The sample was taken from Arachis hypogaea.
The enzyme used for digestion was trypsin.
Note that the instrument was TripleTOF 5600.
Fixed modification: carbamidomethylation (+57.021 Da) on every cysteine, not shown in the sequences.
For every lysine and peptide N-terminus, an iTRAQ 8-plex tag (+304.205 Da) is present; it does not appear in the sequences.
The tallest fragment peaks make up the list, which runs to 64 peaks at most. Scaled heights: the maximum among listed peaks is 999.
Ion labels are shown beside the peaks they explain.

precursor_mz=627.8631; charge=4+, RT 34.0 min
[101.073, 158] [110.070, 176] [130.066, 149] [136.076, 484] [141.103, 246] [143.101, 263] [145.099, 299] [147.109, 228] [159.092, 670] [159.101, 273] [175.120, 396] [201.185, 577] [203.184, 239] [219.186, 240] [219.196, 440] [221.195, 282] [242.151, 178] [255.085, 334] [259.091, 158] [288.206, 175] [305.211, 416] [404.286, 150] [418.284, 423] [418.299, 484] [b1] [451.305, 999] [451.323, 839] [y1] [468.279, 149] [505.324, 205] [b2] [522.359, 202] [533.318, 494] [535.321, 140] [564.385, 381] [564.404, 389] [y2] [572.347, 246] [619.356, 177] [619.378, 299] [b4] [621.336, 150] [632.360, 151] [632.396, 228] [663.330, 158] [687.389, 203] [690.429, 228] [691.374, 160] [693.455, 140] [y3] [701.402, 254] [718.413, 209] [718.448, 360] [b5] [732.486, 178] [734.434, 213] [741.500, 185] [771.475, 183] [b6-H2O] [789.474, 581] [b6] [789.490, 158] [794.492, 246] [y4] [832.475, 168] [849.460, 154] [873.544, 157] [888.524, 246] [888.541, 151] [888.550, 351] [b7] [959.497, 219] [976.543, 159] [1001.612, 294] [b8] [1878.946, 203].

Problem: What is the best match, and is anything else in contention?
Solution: {"LSGGVAVIQVGAQTETELK": "99%"}

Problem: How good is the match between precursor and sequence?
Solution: Theory gives m/z 627.8678; the error is then -7.5 ppm.

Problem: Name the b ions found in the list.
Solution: b1, b2, b4, b5, b6, b7 and b8.